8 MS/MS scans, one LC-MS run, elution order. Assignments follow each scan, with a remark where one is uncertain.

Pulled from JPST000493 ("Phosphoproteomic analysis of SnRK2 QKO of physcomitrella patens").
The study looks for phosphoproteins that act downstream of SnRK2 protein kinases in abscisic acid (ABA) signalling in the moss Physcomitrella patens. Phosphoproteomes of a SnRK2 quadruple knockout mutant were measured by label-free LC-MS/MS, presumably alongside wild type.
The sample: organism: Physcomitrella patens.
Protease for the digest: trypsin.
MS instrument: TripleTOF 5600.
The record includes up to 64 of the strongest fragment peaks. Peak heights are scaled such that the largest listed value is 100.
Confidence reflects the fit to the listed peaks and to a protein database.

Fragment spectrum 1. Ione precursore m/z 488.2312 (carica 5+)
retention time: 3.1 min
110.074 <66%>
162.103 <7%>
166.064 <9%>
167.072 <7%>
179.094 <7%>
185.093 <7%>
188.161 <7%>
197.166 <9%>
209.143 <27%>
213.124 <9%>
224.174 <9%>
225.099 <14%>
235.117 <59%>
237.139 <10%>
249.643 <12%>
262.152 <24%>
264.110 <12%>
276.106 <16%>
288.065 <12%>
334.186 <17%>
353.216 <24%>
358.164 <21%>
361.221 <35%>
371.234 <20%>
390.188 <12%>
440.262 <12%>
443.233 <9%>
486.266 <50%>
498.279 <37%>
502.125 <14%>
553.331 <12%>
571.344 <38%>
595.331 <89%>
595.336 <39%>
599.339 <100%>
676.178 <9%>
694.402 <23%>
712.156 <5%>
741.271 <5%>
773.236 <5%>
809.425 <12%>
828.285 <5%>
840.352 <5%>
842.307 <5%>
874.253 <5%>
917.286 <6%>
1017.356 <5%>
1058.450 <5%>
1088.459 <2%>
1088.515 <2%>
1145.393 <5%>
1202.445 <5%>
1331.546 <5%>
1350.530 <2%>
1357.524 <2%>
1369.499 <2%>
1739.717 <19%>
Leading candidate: KLEDIVPSSHNC[Glutathione]DVPHVSR
P(correct): 85%
Runners-up: another sequence or form [15%]
Annotated peaks:
ion	m/z
y(2) +SR	262.152
y(3) +V	361.221
y(4) +H	498.279
y(4)(2+)	249.643
y(5) +P	595.331
y(6) +V	694.402
y(7) +D	809.425
y(9) +NC[Glutathione]	1331.546
y(13)	1739.717
b(3) +KLE	371.234
b(5) +DI	599.339
b(2)-H2O	224.174
b(3)-H2O	353.216
b(4)-NH3(2+)	235.117
a(5)	571.344
internal PS	185.093
internal SH	225.099
internal VPH	334.186
internal LED	358.164
H immonium	110.074

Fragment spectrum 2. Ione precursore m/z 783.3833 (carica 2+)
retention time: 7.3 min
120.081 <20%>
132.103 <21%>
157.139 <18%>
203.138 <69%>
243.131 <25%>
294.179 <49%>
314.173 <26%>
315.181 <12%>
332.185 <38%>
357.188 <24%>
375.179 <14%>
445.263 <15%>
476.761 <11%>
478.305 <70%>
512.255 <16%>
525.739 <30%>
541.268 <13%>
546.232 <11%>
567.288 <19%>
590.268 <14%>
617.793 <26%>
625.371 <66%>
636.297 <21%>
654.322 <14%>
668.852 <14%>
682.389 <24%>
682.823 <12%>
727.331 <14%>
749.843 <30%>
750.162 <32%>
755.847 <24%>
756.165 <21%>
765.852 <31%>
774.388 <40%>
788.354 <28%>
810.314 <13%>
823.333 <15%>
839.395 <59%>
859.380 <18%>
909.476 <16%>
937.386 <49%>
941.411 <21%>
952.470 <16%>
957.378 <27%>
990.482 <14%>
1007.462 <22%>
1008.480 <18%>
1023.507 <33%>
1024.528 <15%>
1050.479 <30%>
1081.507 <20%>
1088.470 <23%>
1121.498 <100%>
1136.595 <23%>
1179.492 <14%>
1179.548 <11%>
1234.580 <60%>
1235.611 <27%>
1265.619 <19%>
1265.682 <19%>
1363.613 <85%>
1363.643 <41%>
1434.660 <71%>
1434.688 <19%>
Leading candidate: LAPPVFGS[Phospho]SANLEAL
P(correct): 55%
Runners-up: LAPPVFGSS[Phospho]ANLEAL [45%]
Same sequence; the site is what is uncertain.
Annotated peaks, taking the likeliest candidate:
ion	m/z
y(1) +L	132.103
y(2) +A	203.138
y(3) +E	332.185
y(4) +L	445.263
y(9)	941.411
y(10) +F	1088.470
b(5)	478.305
b(6) +F	625.371
b(7) +G	682.389
b(10) +S[Phospho]SA	1007.462
b(11) +N	1121.498
b(12) +L	1234.580
b(13) +E	1363.643
b(14) +A	1434.660
y(3)-H2O	314.173
y(10)-H3PO4	990.482
b(10)-H3PO4	909.476
b(11)-H3PO4	1023.507
b(12)-H3PO4	1136.595
precursor-H2O(2+)	774.388
internal PPV	294.179
F immonium	120.081

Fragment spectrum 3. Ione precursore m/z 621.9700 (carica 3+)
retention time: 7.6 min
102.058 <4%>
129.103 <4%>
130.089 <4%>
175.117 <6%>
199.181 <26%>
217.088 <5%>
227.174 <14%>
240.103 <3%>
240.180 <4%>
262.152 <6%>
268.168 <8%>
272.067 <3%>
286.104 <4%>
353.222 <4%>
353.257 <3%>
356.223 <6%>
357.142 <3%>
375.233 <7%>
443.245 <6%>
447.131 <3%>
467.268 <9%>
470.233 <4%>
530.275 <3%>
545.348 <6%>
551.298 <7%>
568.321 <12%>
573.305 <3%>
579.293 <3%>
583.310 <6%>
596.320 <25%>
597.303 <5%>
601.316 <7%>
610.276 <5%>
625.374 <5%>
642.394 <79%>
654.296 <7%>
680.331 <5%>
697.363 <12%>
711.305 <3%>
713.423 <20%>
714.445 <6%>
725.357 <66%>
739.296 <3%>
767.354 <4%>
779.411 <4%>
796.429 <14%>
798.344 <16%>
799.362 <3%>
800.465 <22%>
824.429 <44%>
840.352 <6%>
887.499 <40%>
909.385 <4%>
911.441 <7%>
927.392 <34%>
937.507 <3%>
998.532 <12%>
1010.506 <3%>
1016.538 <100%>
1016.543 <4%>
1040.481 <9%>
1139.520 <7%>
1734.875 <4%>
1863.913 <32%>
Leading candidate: RPVNEEVISTC[Glutathione]LAK
P(correct): 35%
Runners-up: another sequence or form [65%]
Annotated peaks:
ion	m/z
y(5)	840.352
y(6) +S	927.392
y(7) +I	1040.481
b(4)	467.268
b(5) +E	596.320
b(6) +E	725.357
b(7) +V	824.429
b(8) +I	937.507
y(1)-H2O	129.103
y(6)-H2O	909.385
b(5)-NH3	579.293
a(5)	568.321
a(6)	697.363
a(7)	796.429

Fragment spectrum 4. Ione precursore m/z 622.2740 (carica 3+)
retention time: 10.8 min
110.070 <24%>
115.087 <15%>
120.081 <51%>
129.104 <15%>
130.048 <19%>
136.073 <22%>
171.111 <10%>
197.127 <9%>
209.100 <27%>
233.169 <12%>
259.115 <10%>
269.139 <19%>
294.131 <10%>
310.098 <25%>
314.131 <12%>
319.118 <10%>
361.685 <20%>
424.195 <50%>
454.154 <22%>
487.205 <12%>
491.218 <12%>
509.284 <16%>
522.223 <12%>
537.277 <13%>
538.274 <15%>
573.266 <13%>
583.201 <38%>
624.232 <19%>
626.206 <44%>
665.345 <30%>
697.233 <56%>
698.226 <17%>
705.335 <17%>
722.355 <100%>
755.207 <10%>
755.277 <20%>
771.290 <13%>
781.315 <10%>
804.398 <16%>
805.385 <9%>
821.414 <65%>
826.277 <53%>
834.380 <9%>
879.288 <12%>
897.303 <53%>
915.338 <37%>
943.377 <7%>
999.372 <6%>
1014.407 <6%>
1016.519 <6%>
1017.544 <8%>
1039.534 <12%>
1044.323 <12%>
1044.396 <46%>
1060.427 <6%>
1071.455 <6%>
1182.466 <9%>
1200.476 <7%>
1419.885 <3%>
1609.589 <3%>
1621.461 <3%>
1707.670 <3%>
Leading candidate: HATNLQGVFAAGDC[Glutathione]R
P(correct): 90%
Runners-up: nothing close
Annotated peaks:
ion	m/z
y(2) +C[Glutathione]R	583.201
y(3) +D	698.226
y(5) +AG	826.277
y(6) +A	897.303
y(7) +F	1044.396
y(9) +GV	1200.476
b(2) +HA	209.100
b(4) +TN	424.195
b(5) +L	537.277
b(5)(2+)	269.139
b(6) +Q	665.345
b(7) +G	722.355
b(7)(2+)	361.685
b(8) +V	821.414
b(10) +FA	1039.534
y(9)-H2O	1182.466
b(7)-NH3	705.335
b(8)-NH3	804.398
a(5)	509.284
H immonium	110.070
F immonium	120.081

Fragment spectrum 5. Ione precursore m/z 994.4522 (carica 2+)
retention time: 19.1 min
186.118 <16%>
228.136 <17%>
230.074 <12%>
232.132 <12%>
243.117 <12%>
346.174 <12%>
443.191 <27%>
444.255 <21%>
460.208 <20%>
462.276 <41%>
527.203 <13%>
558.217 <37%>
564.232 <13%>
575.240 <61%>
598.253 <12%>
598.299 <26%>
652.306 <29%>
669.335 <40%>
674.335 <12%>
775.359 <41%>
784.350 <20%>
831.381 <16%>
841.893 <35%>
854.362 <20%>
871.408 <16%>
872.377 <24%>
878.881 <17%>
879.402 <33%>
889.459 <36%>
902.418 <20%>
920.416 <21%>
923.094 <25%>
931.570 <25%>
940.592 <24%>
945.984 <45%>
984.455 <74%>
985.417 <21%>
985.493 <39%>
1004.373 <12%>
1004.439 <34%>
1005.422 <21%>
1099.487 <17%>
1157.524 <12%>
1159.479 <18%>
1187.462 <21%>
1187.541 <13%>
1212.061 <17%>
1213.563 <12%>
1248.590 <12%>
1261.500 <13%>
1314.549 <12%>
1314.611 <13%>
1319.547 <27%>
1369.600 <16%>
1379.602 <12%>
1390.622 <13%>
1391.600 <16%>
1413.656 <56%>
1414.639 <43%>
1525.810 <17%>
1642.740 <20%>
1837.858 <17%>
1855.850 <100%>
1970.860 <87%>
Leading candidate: NLNQQADSIDNTVDNNVN
P(correct): 99%
Runners-up: nothing close
Annotated peaks:
ion	m/z
y(2) +VN	232.132
y(3) +N	346.174
y(4) +N	460.208
y(5) +D	575.240
y(7) +TV	775.359
y(9) +DN	1004.439
y(12) +DSI	1319.547
y(13) +A	1390.622
b(2) +NL	228.136
b(5) +NQQ	598.299
b(6) +A	669.335
b(7) +D	784.350
b(8) +S	871.408
b(9) +I	984.455
b(10) +D	1099.487
b(11) +N	1213.563
b(12) +T	1314.611
b(13) +V	1413.656
b(15) +DN	1642.740
b(17) +NV	1855.850
y(4)-NH3	443.191
y(5)-NH3	558.217
y(8)-NH3	872.377
y(11)-NH3	1187.541
b(6)-NH3	652.306
b(8)-NH3	854.362
b(17)-H2O	1837.858

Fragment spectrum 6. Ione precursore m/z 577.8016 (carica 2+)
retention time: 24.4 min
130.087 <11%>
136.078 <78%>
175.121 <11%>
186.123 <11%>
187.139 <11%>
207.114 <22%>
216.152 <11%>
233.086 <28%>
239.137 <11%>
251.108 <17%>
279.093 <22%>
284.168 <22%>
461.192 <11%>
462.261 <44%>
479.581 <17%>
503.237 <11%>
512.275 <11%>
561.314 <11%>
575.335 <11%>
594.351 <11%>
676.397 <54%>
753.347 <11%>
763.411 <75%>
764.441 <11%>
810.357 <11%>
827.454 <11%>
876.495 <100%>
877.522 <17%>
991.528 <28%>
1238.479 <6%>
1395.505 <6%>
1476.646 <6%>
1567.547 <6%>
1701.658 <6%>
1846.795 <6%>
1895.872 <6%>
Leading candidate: YDLSTIEVSK
P(correct): 99%
Runners-up: nothing close
Annotated peaks:
ion	m/z
y(4)	462.261
y(5) +I	575.335
y(6) +T	676.397
y(7) +S	763.411
y(8) +L	876.495
y(9) +D	991.528
b(2) +YD	279.093
y(1)-NH3	130.087
b(4)-H2O	461.192
Y immonium	136.078

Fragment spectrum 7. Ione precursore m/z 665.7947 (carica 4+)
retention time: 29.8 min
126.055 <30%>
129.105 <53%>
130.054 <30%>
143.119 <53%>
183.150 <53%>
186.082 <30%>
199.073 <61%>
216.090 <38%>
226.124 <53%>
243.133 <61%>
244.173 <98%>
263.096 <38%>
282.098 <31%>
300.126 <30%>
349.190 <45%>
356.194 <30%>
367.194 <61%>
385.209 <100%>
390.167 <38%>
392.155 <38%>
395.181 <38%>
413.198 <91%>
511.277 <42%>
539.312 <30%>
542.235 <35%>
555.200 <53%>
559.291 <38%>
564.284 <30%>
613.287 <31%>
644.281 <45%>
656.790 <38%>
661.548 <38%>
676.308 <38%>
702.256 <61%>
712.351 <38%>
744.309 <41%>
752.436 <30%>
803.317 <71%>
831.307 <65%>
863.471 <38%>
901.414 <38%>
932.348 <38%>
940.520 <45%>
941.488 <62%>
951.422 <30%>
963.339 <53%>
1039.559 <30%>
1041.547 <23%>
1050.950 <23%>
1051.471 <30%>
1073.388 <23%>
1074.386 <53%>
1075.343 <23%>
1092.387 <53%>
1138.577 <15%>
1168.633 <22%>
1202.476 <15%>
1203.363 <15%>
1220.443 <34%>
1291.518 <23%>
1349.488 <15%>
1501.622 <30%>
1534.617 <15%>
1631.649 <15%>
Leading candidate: ESTLEAVGDKPLAEQC[Carbamidomethyl]TFC[Glutathione]EK
P(correct): 40%
Runners-up: another sequence or form [60%]
Annotated peaks:
ion	m/z
y(4)	831.307
y(5) +T	932.348
y(6) +C[Carbamidomethyl]	1092.387
y(7) +Q	1220.443
y(8) +E	1349.488
y(14)(3+)	644.281
y(16)(2+) +AV	1050.950
b(11)(2+)	564.284
y(1)-H2O	129.105
y(6)-H2O	1074.386
y(6)-NH3	1075.343
y(9)-NH3(2+)	702.256
b(2)-H2O	199.073
b(6)-H2O	613.287
b(7)-H2O	712.351
precursor-NH3(4+)	661.548

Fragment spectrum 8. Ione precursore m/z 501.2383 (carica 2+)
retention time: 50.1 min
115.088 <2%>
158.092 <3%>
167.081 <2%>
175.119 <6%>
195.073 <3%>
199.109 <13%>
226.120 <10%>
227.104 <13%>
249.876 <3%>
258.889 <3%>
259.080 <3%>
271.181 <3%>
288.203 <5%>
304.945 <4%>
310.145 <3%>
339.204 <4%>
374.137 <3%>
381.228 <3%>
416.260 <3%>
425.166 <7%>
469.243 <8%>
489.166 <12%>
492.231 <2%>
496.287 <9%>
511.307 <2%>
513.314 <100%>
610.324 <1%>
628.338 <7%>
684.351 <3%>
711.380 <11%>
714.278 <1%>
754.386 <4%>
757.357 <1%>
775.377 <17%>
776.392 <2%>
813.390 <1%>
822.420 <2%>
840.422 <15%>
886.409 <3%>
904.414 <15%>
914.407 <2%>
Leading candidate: PEM[Oxidation]DPQLR
P(correct): 99%
Runners-up: nothing close
Annotated peaks:
ion	m/z
y(1) +R	175.119
y(2) +L	288.203
y(3) +Q	416.260
y(4) +P	513.314
y(5) +D	628.338
y(6) +M[Oxidation]	775.377
y(7) +E	904.414
b(2) +PE	227.104
b(3) +M[Oxidation]	374.137
b(4) +D	489.166
b(6) +PQ	714.278
y(1)-NH3	158.092
y(2)-NH3	271.181
y(4)-NH3	496.287
y(5)-H2O	610.324
y(6)-CH4SO	711.380
y(6)-H2O	757.357
y(7)-CH4SO	840.422
y(7)-H2O	886.409
b(4)-CH4SO	425.166
a(2)	199.109
precursor-CH4SO(2+)	469.243
precursor-H2O(2+)	492.231
internal PQ	226.120
internal PQL	339.204